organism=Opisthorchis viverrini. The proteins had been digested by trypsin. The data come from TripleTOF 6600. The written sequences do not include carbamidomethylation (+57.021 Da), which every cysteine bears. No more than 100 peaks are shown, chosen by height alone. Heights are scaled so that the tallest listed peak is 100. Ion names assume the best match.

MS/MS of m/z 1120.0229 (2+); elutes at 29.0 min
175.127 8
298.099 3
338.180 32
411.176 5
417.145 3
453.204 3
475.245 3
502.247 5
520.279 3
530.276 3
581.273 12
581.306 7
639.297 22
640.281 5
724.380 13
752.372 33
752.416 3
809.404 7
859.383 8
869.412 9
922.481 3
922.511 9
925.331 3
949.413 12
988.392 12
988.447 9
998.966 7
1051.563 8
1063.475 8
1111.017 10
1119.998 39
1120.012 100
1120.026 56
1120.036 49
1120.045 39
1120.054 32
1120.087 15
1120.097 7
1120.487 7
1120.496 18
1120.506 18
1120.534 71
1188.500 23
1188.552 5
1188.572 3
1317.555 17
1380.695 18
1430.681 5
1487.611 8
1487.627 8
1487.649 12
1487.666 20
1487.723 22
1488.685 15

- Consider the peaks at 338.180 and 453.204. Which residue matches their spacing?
  gap=115.024; residue=aspartate (D); residue mass=115.027

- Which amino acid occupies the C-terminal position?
  Arginine, symbol R.

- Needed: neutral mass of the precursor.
  The expression (m/z − 1.00728) × 2 evaluates to 2238.031 Da.

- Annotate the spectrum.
  338.180,y2 +YR
453.204,y3 +D
581.273,y4 +Q
988.392,y7 +EYD
1188.500,y9 +SL
1317.555,y10 +E
1487.666,y12 +GL
869.412,y14²⁺ +HL
949.413,y15²⁺ +C
998.966,y16²⁺ +V
1063.475,y17²⁺ +E
639.297,b5
752.372,b6 +L
809.404,b7 +G
922.481,b8 +L
1380.695,b12
724.380,a6
1111.017,precursor-H2O²⁺
1120.012,precursor²⁺
298.099,internal-CH

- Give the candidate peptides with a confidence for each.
  1) LEVCHLGLESLEYDQDYR, probability 99%

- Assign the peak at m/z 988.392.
  The signal at m/z 988.392 is annotated y7: the last 7 residues (EYDQDYR), charge 1+.

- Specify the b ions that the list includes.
  b5, b6, b7, b8 and b12.

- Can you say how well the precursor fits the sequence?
  Calculation gives m/z 1120.0204, hence an error of +2.2 ppm.